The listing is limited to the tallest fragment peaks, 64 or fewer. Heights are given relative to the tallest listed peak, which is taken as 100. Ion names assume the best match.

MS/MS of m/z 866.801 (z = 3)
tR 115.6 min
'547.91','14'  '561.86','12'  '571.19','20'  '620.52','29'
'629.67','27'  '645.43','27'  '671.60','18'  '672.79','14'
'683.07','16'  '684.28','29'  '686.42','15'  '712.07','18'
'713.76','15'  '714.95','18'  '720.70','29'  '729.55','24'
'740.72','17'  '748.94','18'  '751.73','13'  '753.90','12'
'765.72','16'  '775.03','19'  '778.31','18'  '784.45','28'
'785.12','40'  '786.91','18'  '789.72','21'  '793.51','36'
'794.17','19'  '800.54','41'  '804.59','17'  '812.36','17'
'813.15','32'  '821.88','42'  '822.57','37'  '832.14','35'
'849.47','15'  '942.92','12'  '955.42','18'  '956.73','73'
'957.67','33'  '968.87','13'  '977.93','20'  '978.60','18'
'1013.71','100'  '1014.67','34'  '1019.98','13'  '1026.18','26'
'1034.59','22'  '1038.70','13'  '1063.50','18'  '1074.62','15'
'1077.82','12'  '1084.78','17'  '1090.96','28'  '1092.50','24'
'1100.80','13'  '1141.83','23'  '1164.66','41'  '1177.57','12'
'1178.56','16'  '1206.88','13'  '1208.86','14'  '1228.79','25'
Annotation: 645.43 [y5], 956.73 [y8 +PTI], 1013.71 [y9 +G], 1084.78 [y10 +A], 1141.83 [y11 +G], 1228.79 [y12 +S], 671.60 [y13++ +I], 629.67 [b12++], 729.55 [b14++ +IS], 793.51 [b16++ +GA], 821.88 [b17++ +G], 977.93 [b20++ +PTI], 1090.96 [b22++ +LI], 813.15 [b17-H2O++], 957.67 [y8 iso1], 1014.67 [y9 iso1]
Possible sequences:
#1 TIASQHNAYATVISGAGPTILIFSR[+10.0083] (very likely, 85%)
Formula: C110[13C]6H186N28[15N]4O35 | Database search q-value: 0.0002 | Organism: Staphylococcus aureus

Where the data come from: The sample originates from Staphylococcus aureus subsp. aureus str. Newman. enzyme=trypsin. The peptide ions were fragmented by CID. Fragment tolerance: 0.5 m/z.